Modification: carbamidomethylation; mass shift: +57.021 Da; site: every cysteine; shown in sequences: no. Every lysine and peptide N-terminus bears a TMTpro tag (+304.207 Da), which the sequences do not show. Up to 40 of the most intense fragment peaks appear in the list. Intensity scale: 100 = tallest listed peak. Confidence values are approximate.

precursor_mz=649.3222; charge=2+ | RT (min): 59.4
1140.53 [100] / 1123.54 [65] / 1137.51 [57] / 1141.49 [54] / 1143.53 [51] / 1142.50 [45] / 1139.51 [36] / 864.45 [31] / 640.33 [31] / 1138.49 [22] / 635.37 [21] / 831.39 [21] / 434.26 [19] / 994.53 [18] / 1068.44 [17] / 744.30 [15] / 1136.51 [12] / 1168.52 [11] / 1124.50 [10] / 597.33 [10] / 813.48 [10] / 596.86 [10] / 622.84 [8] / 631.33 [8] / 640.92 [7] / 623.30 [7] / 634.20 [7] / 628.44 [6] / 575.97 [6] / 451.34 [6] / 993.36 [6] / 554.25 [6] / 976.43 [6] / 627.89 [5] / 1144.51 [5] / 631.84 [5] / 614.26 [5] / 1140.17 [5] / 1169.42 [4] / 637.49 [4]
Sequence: EYFSYER
Est. probability: 99%
Lower-ranked matches: n/a
Chemical formula: C54[13C]7H85N11[15N]2O18
Monoisotopic mass: 1296.6311 Da
Matched intensity: 31%
Bond coverage: 6 of 6
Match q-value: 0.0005
Species: Streptomyces formicae
Precursor neutral mass: 1296.630 Da
Order taken from the database: none
Peak assignments:
| m/z | ion |
|---|---|
| 1123.54 | b(6) |
| 864.45 | y(6) |
| 640.33 | prec-H2O 2+ |
| 831.39 | b(4) |
| 434.26 | b(1) |
| 994.53 | b(5) |
| 744.30 | b(3) |
| 1124.50 | b(6) isotope |
| 597.33 | b(2) |
| 813.48 | b(4)-H2O |
| 554.25 | y(4) |
| 976.43 | b(5)-H2O |

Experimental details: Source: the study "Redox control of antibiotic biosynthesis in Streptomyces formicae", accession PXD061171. Sample from Streptomyces formicae. Sample conditions: material: whole-cell biomass; medium: SFM agar; time: 5 days growth. Proteins were subjected to digestion with trypsin. Spectra were acquired by CID fragmentation; the instrument was Orbitrap Eclipse. Fragment tolerance: 0.5 m/z.